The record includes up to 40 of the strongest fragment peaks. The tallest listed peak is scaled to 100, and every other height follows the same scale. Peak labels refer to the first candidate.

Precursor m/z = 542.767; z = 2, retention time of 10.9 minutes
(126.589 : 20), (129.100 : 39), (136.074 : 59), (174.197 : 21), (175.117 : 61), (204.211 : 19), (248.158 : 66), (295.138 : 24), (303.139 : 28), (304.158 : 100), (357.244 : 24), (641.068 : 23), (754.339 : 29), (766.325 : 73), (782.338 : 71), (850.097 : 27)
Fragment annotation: 175.117 [y1+ +R] | 304.158 [y2+ +E] | 754.339 [y6+] | 136.074 [immonium Y]
Suggested sequence: KTTEGTYER [probable]
Mods: none; Chemical formula: C45H73N13O18; Calculated mass: 1083.5197 Da; Intensity explained: 36%; Bonds covered: 3 of 8; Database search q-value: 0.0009; Stretches of unproven order: K1-T3, E4-Y7

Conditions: Taxonomy: Arabidopsis thaliana. The proteins were cleaved with trypsin. Which instrument and fragmentation? Orbitrap Exploris 480 and HCD.